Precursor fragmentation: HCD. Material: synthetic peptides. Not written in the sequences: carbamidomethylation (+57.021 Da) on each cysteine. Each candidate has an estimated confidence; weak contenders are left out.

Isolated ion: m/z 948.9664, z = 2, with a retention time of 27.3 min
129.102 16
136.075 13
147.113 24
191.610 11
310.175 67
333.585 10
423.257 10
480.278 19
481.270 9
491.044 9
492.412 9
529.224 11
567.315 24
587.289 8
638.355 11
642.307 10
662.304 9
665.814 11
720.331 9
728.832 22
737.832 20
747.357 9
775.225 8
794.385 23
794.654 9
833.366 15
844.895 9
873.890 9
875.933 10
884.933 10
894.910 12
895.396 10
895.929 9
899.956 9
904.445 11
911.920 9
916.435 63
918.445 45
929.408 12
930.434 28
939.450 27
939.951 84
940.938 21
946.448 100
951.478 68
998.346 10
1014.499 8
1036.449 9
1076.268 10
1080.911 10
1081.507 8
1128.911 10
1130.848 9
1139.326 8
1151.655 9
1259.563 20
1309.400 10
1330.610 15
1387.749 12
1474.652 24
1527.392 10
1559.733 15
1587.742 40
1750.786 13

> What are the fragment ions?
147.113 y1, 310.175 y2, 423.257 y3, 480.278 y4, 567.315 y5, 638.355 y6, 951.478 y9, 662.304 b5, 833.366 b7, 946.448 b8, 1259.563 b11, 1330.610 b12, 665.814 b12(2+), 1474.652 b14, 737.832 b14(2+), 1587.742 b15, 794.385 b15(2+), 1750.786 b16, 129.102 y1-18, 929.408 b8-17, 728.832 b14-18(2+), 939.951 p-18(2+), 529.224 int(PSEASG), 136.075 immonium Y

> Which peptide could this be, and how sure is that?
NNYNRGNIPSEASGLYK 99%

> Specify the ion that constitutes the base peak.
m/z 946.448 is labelled b8, which refers to the first 8 residues (NNYNRGNI), charge 1+.